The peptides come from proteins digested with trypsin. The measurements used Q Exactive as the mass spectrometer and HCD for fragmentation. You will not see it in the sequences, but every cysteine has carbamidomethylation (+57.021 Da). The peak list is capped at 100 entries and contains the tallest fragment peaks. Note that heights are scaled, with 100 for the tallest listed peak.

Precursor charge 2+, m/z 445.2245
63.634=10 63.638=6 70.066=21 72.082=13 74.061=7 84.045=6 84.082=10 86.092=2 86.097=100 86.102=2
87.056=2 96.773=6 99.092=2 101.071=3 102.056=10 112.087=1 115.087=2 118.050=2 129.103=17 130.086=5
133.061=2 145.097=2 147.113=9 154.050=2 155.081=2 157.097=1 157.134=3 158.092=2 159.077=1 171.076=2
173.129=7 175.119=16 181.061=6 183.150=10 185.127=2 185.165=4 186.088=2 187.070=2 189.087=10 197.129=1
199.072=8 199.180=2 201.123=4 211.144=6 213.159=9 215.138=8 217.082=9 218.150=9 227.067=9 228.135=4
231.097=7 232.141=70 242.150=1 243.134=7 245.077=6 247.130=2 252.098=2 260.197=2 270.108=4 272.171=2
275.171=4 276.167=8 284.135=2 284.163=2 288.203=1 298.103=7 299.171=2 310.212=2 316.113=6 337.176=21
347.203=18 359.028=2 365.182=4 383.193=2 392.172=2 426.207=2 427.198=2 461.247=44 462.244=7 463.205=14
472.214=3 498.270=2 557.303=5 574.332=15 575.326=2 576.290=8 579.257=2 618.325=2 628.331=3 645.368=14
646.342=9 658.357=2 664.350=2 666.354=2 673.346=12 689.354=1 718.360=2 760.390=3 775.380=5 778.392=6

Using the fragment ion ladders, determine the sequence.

Converting the precursor at m/z 445.2245 (2+) to neutral mass gives 888.434 Da.

y ladder from the C-terminus, baseline water + proton = 19.018:
y1 175.119: +156.101 = R
y2 276.167: +101.048 = T
y3 347.203: +71.036 = A
y4 461.247: +114.044 = N
y5 574.332: +113.085 = L/I
y6 645.368: +71.036 = A
y7 760.390: +115.022 = D
From the final y ion to the full peptide (MH+): 129.05 = E

b series, read from the N-terminus, beginning at a proton (1.007):
b2 245.077: +244.070 = a gap that fits D + E, or M(+15.99) + P (order open)
b3 316.113: +71.036 = A

EDALNATR matches; calculated mass 888.430 Da. Telling L from I takes more than these masses.

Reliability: confident
Labelled peaks: [(175.12, "y1"), (276.17, "y2"), (347.20, "y3"), (461.25, "y4"), (574.33, "y5"), (645.37, "y6"), (760.39, "y7"), (245.08, "b2"), (316.11, "b3"), (158.09, "y1-17"), (557.30, "y5-17"), (227.07, "b2-18"), (298.10, "b3-18"), (102.06, "a1"), (217.08, "a2"), (299.17, "int ALN"), (74.06, "immonium T"), (84.05, "immonium E-18"), (86.10, "immonium L/I"), (87.06, "immonium N"), (112.09, "immonium R-17")]